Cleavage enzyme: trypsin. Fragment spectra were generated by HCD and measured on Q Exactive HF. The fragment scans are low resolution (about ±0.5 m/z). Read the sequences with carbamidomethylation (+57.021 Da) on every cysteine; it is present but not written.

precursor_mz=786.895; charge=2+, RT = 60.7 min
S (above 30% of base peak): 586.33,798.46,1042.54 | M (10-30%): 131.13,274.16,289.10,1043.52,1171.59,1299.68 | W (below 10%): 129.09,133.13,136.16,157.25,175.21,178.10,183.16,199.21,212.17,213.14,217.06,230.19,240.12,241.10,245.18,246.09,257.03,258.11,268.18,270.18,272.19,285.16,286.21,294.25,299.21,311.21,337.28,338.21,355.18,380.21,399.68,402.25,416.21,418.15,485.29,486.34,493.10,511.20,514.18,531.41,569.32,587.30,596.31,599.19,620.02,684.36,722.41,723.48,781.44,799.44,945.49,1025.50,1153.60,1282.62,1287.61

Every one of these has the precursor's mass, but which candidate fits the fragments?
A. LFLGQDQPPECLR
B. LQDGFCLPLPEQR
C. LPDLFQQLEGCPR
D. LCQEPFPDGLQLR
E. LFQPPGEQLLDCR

LCQEPFPDGLQLR, choice D.

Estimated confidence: very strong, 99%
Labelled peaks:
175.21 y1
246.09 a2
270.18 y2-H2O
274.16 b2
402.25 b3
416.21 y3
514.18 b4-NH3
569.32 y5-NH3
586.33 y5
587.30 y5+i
684.36 y6-NH3
781.44 y7-NH3
798.46 y7
799.44 y7+i
945.49 y8
1025.50 y9-NH3
1042.54 y9
1043.52 y9+i
1153.60 y10-H2O
1171.59 y10
1282.62 y11-NH3
1299.68 y11